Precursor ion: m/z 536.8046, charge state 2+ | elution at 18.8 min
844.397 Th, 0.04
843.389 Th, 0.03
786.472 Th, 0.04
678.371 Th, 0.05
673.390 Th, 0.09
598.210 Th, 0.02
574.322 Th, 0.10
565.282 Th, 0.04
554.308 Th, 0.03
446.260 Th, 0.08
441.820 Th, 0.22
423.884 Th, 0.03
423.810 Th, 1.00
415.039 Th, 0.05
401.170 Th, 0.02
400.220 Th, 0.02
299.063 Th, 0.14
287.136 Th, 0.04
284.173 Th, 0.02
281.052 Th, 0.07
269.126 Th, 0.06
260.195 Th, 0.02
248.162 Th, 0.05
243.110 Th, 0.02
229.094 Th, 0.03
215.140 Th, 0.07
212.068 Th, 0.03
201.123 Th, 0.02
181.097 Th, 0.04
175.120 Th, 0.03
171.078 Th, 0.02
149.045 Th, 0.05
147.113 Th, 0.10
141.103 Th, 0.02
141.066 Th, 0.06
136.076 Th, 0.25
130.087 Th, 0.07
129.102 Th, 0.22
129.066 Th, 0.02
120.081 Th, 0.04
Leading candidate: GTQIVGAPTTK
Certainty: 99%
Lower-ranked matches: none in contention
Modifications: none
Elemental formula: C46H81N13O16
Mass error: +2.1 ppm
Order not shown by the fragments: G1-Q3, G6-A7, P8-T9
Annotation: 129.102 (y1-H2O+) | 147.113 (y1+) | 574.322 (y6+) | 673.390 (y7+) | 446.260 (y4+) | 130.087 (y1-NH3+) | 269.126 (b3-H2O+) | 141.066 (b2-H2O+) | 248.162 (y2+) | 786.472 (y8+) | 287.136 (b3+) | 400.220 (b4+)

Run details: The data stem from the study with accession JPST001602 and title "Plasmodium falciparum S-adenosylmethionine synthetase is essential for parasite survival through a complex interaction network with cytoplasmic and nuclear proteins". Experimental condition: organism: Plasmodium falciparum; strain: NF54; extract: streptavidin pull-down of biotinylated proteins; method: nanoLC-MS/MS Orbitrap Exploris 480 DDA positive mode. Peptides were generated by digestion with trypsin. The experiment used HCD for fragmentation.